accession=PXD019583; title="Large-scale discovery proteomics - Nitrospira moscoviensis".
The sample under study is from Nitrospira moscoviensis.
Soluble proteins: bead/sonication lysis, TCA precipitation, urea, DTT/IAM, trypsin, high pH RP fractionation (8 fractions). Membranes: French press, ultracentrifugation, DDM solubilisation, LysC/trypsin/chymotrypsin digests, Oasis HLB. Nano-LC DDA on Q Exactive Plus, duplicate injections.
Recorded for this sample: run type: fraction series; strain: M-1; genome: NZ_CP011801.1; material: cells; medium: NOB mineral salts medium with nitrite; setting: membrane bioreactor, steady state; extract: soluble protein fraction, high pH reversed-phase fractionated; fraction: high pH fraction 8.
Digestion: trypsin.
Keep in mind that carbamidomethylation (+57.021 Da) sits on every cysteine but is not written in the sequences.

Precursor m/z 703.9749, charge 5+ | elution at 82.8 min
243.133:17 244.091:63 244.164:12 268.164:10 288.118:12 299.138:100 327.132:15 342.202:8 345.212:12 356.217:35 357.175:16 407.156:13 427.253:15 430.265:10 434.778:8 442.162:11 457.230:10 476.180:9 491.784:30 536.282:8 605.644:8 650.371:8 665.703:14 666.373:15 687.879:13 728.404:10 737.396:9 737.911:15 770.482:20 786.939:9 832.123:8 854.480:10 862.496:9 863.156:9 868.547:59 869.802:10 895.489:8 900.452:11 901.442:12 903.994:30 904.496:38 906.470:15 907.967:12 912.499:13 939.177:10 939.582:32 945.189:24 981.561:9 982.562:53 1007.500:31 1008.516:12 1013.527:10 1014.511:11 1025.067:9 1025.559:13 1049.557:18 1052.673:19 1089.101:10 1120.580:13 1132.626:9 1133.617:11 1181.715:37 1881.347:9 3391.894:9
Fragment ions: 430.265 y4, 770.482 y7 +LAR, 982.562 y9 +PD, 491.784 y9(2+), 687.879 y13(2+), 737.396 y14(2+) +V, 786.939 y15(2+) +V, 903.994 y17(2+) +PH, 1025.067 y19(2+) +LE, 1089.101 y20(2+) +K, 1132.626 y21(2+) +S, 945.189 y26(3+), 1025.559 y28(3+) +QI, 327.132 b2 +YY, 442.162 b3 +D, 650.371 y12-H2O(2+), 728.404 y14-H2O(2+), 895.489 y17-NH3(2+), 1013.527 b17-NH3(2+), 299.138 a2, 342.202 internal IVE, 357.175 internal DQI, 407.156 internal YDQ, 457.230 internal VEID, 904.496 y17(2+) M+1
Plausible peptides:
1) YYDQIVEIDLSKLEPHVVGPHTPDLARPVSK (confidence 90%)
Chemical formula: C160H251N41O48
Calculated monoisotopic mass: 3514.8460 Da
Mass error: -2.2 ppm
Backbone bonds with an ion: 13 of 30
Source protein: Aconitate hydratase A (acnA, A0A0K2G845)
Protein's organism: Nitrospira moscoviensis
Observed mass: 3514.838 Da